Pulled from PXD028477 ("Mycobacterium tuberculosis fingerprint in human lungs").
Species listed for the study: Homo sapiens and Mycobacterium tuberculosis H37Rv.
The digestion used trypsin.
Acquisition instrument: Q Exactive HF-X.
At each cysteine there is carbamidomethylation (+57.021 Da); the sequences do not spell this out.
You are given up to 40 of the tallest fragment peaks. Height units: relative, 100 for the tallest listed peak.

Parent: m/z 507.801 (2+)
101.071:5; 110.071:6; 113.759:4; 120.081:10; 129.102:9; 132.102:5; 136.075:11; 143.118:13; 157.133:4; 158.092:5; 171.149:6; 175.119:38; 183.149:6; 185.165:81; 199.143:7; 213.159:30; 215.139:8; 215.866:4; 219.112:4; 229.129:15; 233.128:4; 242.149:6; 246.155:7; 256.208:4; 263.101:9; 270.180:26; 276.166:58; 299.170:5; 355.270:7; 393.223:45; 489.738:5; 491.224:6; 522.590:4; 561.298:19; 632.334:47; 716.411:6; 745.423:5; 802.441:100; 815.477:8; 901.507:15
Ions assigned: 175.12 is y1 +R | 276.17 is y2 +T | 561.30 is y5 +GID | 632.33 is y6 +A | 745.42 is y7 +I | 802.44 is y8 +G | 901.51 is y9 +V | 213.16 is b2 +IV | 270.18 is b3 +G | 158.09 is y1-NH3 | 185.17 is a2 | 242.15 is GIA internal | 299.17 is GIAG internal
ID: IVGIAGIDTR
Estimated probability: 99%
Elemental formula: C44H79N13O14
Theoretical neutral mass: 1013.5869 Da
Matched intensity: 66%
Bonds covered: 7 of 9
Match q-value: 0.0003
Source protein: Carbamoyl phosphate synthase small chain (carA, P9WPK5)
Protein's organism: Mycobacterium tuberculosis
Residues the ladder does not order: G6-D8